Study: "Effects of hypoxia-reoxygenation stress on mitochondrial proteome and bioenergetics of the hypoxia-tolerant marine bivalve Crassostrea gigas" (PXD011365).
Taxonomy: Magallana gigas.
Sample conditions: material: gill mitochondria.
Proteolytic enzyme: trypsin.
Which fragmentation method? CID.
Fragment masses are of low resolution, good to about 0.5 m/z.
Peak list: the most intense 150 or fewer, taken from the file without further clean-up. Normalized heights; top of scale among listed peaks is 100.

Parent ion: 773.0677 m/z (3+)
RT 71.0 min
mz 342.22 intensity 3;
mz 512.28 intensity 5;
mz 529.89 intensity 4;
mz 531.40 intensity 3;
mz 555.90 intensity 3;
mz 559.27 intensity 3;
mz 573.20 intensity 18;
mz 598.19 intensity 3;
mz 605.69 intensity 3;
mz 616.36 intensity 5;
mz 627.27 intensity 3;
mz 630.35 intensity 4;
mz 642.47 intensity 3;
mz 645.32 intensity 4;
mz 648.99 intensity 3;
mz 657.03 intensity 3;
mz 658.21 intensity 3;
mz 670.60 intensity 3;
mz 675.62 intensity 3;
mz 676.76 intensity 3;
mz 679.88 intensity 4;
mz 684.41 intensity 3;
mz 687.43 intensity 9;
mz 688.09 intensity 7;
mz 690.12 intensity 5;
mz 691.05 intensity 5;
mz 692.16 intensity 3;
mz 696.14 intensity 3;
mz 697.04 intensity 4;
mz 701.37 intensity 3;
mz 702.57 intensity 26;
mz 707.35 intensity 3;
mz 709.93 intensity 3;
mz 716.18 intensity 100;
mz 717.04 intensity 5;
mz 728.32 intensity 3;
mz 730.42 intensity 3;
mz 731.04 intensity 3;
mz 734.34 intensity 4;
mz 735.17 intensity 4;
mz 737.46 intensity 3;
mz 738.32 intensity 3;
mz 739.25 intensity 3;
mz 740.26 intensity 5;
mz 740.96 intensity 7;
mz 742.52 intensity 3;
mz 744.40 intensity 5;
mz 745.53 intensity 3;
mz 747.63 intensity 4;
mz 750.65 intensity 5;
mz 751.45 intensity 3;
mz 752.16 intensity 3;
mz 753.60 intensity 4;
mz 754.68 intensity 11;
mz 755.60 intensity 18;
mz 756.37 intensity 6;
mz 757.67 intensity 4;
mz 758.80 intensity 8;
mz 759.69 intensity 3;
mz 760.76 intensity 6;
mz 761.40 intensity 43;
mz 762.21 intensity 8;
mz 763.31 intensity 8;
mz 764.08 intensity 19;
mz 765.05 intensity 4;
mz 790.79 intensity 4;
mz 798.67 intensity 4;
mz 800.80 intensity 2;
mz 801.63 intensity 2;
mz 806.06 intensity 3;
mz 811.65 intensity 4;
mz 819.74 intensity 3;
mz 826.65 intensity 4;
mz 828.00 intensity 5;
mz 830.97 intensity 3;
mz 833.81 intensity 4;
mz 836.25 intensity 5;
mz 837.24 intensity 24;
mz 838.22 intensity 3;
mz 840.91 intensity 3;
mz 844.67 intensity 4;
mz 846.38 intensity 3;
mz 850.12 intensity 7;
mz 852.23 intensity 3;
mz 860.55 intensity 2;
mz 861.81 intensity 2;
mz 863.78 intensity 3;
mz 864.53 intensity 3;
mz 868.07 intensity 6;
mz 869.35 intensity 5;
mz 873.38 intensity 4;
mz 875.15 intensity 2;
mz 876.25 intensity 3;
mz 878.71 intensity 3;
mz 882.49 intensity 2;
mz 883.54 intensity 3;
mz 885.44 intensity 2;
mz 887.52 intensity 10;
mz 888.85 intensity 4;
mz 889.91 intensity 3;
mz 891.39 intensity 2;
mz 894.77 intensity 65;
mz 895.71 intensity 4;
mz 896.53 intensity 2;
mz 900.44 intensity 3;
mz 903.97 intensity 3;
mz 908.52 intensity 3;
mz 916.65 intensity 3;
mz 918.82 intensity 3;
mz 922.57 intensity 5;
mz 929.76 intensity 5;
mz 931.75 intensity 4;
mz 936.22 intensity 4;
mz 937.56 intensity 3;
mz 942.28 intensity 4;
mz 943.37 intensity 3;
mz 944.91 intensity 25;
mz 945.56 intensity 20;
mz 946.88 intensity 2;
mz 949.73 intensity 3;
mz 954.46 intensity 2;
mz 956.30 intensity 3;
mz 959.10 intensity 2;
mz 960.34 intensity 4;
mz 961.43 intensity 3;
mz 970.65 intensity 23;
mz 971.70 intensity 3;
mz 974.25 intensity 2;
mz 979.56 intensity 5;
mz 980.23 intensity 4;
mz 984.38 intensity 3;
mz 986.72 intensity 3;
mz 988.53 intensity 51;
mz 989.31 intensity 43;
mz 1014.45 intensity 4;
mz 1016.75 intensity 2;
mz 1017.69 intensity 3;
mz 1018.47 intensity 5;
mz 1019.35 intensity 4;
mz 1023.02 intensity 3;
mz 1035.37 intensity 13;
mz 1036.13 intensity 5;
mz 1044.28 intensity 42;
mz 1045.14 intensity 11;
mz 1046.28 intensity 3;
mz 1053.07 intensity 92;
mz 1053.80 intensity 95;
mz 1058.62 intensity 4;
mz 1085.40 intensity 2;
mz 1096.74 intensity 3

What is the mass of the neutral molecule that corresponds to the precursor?
It comes to 2316.181 Da, via (m/z − 1.00728) × 3.

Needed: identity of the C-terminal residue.
Arginine, written R.

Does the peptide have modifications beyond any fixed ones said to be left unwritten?
No.

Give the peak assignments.
m/z 573.20: y10++
m/z 687.43: y12++
m/z 716.18: y13++
m/z 837.24: y15++
m/z 894.77: y16++
m/z 944.91: y17++
m/z 988.53: y18++
m/z 1053.07: y19++
m/z 702.57: y19+++
m/z 342.22: b3
m/z 645.32: b6
m/z 887.52: b8

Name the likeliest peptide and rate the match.
VIESTDELGNDLAGVMTLQRR, probability 99%